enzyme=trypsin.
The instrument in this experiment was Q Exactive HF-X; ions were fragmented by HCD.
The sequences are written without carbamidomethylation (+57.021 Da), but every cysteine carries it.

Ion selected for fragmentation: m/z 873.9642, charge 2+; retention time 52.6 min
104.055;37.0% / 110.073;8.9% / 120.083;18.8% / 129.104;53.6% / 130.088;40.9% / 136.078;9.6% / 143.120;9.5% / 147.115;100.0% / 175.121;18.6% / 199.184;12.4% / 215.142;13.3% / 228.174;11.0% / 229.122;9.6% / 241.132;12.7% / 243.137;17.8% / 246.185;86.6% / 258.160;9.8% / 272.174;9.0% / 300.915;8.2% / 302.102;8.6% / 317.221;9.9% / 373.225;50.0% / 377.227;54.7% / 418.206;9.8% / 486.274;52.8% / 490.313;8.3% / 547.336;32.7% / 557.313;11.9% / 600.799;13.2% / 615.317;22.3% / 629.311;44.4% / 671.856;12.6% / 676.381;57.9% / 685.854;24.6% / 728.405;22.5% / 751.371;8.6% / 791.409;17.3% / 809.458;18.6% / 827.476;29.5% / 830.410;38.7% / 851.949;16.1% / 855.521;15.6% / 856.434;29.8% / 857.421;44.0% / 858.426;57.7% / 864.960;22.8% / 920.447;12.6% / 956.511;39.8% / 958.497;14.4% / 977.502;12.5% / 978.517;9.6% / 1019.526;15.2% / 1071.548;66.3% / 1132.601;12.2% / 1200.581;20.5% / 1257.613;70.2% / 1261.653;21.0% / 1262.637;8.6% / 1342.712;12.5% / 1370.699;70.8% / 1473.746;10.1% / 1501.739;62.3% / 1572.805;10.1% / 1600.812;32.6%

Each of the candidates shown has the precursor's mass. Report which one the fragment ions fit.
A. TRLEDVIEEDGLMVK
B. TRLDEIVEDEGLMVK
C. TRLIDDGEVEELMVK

(B)

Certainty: firm
Labelled peaks: 104.055 = imm(M), 129.104 = y_1-18, 130.088 = y_1-17, 147.115 = y_1, 215.142 = int. EI-28, 228.174 = y_2-18, 229.122 = int. LD, 241.132 = b_2-17, 243.137 = int. EI, 246.185 = y_2, 258.160 = b_2, 302.102 = int. DEG, 377.227 = y_3, 486.274 = b_4, 490.313 = y_4, 547.336 = y_5, 600.799 = b_10^2+, 615.317 = b_5, 629.311 = b_11^2+, 676.381 = y_6, 685.854 = b_12^2+, 728.405 = b_6, 751.371 = b_13^2+, 791.409 = y_7, 809.458 = b_7-18, 827.476 = b_7, 864.960 = prec-18^2+, 920.447 = y_8, 956.511 = b_8, 1019.526 = y_9, 1071.548 = b_9, 1132.601 = y_10, 1200.581 = b_10, 1257.613 = b_11, 1261.653 = y_11, 1342.712 = a_12, 1370.699 = b_12, 1473.746 = a_13, 1501.739 = b_13, 1600.812 = b_14